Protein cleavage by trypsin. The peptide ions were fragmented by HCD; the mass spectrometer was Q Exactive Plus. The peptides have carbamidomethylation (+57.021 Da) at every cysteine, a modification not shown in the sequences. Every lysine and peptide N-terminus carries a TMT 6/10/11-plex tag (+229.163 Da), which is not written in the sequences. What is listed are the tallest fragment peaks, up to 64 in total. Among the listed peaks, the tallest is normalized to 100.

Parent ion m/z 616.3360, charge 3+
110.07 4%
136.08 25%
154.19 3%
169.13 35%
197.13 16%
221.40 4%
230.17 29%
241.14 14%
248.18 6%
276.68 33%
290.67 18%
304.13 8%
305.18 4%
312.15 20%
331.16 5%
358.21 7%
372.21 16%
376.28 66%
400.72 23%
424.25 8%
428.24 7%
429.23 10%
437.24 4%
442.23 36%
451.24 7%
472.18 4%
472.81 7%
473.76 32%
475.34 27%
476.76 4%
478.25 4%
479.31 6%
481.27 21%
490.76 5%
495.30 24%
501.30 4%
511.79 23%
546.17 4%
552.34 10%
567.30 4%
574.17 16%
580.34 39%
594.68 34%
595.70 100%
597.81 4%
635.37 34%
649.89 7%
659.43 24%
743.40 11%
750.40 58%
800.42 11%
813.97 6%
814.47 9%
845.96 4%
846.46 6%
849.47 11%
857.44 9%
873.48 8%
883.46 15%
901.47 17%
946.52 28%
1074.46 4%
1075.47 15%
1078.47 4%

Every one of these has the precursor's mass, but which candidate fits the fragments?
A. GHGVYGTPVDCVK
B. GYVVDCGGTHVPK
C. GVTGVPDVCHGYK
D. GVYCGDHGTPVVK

The answer is A, GHGVYGTPVDCVK. Count of matched b and y ions: 18 for A, 1 for B, 1 for C and 3 for D.

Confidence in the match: firm
Fragment annotation: 110.07 -> Imm-H, 136.08 -> Imm-Y, 169.13 -> int(PV-CO), 197.13 -> int(PV), 230.17 -> intact tag, 241.14 -> b3++, 290.67 -> b4++, 312.15 -> int(PVD), 372.21 -> b5++, 376.28 -> y1, 400.72 -> b6++, 424.25 -> b2, 442.23 -> b7-H2O++, 451.24 -> b7++, 472.18 -> int(PVDC), 473.76 -> y6++, 475.34 -> y2, 481.27 -> b3, 490.76 -> b8-H2O++, 552.34 -> a4, 580.34 -> b4, 597.81 -> b10-H2O++, 635.37 -> y3, 743.40 -> b5, 750.40 -> y4, 800.42 -> b6, 849.47 -> y5, 873.48 -> a7, 883.46 -> b7-H2O, 901.47 -> b7, 946.52 -> y6